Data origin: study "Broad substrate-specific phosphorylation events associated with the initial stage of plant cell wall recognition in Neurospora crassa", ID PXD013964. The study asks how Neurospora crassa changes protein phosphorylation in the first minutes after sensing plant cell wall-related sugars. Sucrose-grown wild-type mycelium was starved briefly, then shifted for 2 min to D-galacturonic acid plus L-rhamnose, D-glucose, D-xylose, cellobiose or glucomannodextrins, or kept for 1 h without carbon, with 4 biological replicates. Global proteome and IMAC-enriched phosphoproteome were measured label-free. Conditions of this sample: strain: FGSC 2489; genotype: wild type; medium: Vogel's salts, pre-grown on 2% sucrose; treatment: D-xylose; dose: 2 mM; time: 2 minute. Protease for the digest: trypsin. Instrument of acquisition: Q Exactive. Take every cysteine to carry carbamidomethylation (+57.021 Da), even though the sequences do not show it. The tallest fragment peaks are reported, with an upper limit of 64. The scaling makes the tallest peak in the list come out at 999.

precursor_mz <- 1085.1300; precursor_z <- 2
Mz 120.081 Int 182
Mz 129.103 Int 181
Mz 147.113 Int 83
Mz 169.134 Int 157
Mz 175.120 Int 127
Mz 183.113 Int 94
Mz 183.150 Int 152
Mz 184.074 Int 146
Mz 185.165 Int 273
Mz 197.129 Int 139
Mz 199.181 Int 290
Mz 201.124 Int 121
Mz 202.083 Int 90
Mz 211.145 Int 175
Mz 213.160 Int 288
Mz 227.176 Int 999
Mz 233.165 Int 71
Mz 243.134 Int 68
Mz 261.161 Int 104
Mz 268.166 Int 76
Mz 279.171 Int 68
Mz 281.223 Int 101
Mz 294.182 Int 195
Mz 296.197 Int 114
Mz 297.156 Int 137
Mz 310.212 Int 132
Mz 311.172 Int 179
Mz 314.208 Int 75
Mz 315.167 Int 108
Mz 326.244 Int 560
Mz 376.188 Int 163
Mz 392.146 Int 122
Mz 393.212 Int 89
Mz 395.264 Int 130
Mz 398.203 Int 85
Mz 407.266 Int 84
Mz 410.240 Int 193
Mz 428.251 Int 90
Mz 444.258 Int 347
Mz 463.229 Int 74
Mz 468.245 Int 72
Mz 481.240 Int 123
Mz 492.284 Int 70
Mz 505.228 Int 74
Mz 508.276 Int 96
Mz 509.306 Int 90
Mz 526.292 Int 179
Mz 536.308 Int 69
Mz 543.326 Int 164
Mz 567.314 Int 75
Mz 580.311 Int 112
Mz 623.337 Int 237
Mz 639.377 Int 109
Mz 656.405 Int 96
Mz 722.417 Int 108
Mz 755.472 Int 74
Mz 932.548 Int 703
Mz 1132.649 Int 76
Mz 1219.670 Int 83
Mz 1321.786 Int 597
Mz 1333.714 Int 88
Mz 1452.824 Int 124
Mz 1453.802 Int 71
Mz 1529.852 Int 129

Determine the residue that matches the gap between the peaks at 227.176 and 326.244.
The interval measures 99.068 and matches valine (V), residue mass 99.068.

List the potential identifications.
ILVISNPVNSTVPIVSEIFK - secure, 99%

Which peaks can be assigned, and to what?
mz,ion
120.081,imm. F
129.103,y1-H2O+
147.113,y1+
199.181,a2+
227.176,b2+
294.182,y2+
297.156,ISN-H2O internal
310.212,VPI internal
311.172,NPV internal
315.167,ISN internal
326.244,b3+
398.203,SNPV internal
407.266,y3+
536.308,y4+
623.337,y5+
722.417,y6+
932.548,y8+
1132.649,y10+
1529.852,y14+